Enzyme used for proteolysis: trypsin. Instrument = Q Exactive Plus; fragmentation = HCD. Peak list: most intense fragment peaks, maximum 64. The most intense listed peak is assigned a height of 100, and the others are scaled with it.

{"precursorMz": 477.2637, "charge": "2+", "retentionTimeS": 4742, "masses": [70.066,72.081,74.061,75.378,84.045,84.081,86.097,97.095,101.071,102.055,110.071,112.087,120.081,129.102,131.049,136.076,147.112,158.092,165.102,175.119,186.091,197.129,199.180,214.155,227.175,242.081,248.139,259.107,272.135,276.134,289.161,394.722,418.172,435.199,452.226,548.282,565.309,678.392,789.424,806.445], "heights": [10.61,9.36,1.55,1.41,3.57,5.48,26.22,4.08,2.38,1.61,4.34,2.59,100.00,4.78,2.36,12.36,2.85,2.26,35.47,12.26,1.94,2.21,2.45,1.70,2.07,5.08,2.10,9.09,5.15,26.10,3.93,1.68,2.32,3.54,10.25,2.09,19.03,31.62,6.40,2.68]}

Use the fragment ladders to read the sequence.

Taking the precursor at m/z 477.2637 with its charge of 2+, we get a neutral mass of 952.513 Da.

y ions in order from the C-terminus, measured from water plus a proton (19.018):
y1 175.119: +156.101 = R
y2 289.161: +114.042 = N
y3 452.226: +163.065 = Y
y4 565.309: +113.083 = L/I
y5 678.392: +113.083 = L/I
y6 806.445: +128.053 = Q
Between the last y ion and the whole peptide (MH+): 147.08 = F

The peptide matched here is FQILYNR; its mass is calculated as 952.513 Da. The ladders do not distinguish L from I.

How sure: high
Peak identities: 84.045 = imm. Q-17, 86.097 = imm. L/I, 101.071 = imm. Q, 112.087 = imm. R-17, 120.081 = imm. F, 136.076 = imm. Y, 158.092 = y1-17, 175.119 = y1, 199.180 = int IL-28, 227.175 = int IL, 248.139 = a2, 259.107 = b2-17, 272.135 = y2-17, 276.134 = b2, 289.161 = y2, 435.199 = y3-17, 452.226 = y3, 548.282 = y4-17, 565.309 = y4, 678.392 = y5, 789.424 = y6-17, 806.445 = y6